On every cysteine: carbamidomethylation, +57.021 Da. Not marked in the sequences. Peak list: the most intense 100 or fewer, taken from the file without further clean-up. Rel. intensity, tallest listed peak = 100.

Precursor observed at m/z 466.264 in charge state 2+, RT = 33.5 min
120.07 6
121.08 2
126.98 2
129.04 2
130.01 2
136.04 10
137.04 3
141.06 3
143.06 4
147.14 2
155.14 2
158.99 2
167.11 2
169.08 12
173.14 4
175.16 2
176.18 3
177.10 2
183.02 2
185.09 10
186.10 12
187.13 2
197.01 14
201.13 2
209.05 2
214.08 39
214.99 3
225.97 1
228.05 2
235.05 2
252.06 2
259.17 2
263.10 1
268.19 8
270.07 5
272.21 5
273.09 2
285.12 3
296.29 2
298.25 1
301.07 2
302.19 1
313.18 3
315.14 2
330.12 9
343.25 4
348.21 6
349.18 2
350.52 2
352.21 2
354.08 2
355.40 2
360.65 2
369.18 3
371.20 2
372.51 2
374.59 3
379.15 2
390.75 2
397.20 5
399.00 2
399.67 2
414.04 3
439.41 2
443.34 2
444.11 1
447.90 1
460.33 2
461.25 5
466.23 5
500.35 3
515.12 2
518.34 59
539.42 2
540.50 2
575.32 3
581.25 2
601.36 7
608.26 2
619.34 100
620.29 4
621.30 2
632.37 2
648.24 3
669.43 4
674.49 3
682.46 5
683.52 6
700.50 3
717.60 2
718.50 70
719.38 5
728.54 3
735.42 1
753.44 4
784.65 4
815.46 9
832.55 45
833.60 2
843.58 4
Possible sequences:
#1 VNVTGIYR[Label:13C(6)15N(4)] (near certain)
Calculated mass: 930.5162 Da; From protein: DNA replication licensing factor MCM4 (MCM4, P33991); Organism: Homo sapiens; Measured neutral mass: 930.513 Da
Ion assignments:
| m/z | ion |
|---|---|
| 136.04 | Imm-Y |
| 167.11 | y1-H2O |
| 185.09 | y1 |
| 186.10 | a2 |
| 197.01 | b2-NH3 |
| 214.08 | b2 |
| 285.12 | a3 |
| 313.18 | b3 |
| 330.12 | y2-H2O |
| 348.21 | y2 |
| 397.20 | b4-NH3 |
| 461.25 | y3 |
| 518.34 | y4 |
| 601.36 | y5-H2O |
| 619.34 | y5 |
| 620.29 | y5 isotope |
| 700.50 | y6-H2O |
| 718.50 | y6 |
| 815.46 | y7-NH3 |
| 832.55 | y7 |
| 833.60 | y7 isotope |

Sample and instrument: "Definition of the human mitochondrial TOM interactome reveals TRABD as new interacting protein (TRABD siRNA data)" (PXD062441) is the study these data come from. Source species: Homo sapiens. SILAC-labelled HEK293 Flp-In T-REx cells, siRNA knockdown for 72 h, equal lysate amounts mixed, urea lysis, reduction/alkylation, tryptic in-solution digestion; Vanquish Neo UHPLC coupled to Orbitrap Ascend Tribrid. Experimental condition: strain: HEK293 Flp-In T-REx; material: whole cell lysate; medium: SILAC DMEM high glucose with 10% dialyzed FBS; time: 72 h after siRNA transfection; silac mix: TRABD siRNA versus non-targeting siRNA. Enzyme: trypsin. These are HCD spectra acquired on Orbitrap Ascend. Fragments were measured at unit resolution, so match them within 0.5 m/z.